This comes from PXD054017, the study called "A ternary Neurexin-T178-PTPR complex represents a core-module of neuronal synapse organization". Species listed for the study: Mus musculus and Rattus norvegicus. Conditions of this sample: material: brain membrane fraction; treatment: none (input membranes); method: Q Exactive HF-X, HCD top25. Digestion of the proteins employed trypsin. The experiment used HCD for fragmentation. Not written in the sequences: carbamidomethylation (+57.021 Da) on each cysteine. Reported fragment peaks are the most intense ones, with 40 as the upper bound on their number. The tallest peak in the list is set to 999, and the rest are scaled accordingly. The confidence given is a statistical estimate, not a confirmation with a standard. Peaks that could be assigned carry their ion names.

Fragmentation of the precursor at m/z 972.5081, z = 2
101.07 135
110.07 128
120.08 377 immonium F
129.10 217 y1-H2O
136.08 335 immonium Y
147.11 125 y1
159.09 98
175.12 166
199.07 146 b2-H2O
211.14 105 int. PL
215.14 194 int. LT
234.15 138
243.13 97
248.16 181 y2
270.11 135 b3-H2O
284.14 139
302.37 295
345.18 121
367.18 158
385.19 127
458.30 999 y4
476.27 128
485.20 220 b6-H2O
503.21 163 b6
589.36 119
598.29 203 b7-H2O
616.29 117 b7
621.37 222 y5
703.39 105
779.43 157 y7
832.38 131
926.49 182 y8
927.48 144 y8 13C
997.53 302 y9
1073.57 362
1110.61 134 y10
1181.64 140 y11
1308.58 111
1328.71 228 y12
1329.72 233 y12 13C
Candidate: DTATGGIFAIAFSAYPLTK (99%)
Explained intensity: 67%
Measured neutral mass: 1943.002 Da